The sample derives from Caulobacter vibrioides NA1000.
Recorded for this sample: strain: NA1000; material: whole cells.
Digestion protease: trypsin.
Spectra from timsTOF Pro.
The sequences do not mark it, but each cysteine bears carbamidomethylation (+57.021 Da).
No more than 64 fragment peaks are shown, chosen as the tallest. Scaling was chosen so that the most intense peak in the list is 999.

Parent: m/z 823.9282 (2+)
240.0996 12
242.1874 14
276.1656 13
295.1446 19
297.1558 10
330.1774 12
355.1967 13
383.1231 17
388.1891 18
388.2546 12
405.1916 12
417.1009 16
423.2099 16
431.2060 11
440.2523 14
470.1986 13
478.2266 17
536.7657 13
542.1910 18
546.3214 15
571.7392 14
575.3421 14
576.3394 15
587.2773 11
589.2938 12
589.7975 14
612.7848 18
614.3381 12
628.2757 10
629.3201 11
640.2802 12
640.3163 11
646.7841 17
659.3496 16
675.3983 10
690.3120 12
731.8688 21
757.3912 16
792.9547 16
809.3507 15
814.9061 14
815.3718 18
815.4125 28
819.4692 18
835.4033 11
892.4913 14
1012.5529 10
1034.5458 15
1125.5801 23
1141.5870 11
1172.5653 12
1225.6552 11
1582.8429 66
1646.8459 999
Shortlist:
1. KFM(ox)VYASEVTSQLK (confidence 90%)
Modifications: oxidation on M3
Formula: C74H119N17O23S
Theoretical neutral mass: 1645.8385 Da
Precursor error: +2.0 ppm
Share of listed intensity explained: 64%
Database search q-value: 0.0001
From protein: Glutathione reductase (CCNA_02387, A0A0H3C9N8)
Position in protein: 52-65
Species: Caulobacter vibrioides
Neutral mass: 1645.842 Da
Annotation: 242.19 [y2-H2O] | 276.17 [b2] | 388.25 [y3] | 405.19 [b3-H2O] | 423.21 [b3] | 576.34 [y5] | 675.40 [y6] | 814.91 [precursor-H2O++] | 815.41 [precursor-NH3++] | 1125.58 [y10] | 1172.57 [b10] | 1646.85 [precursor]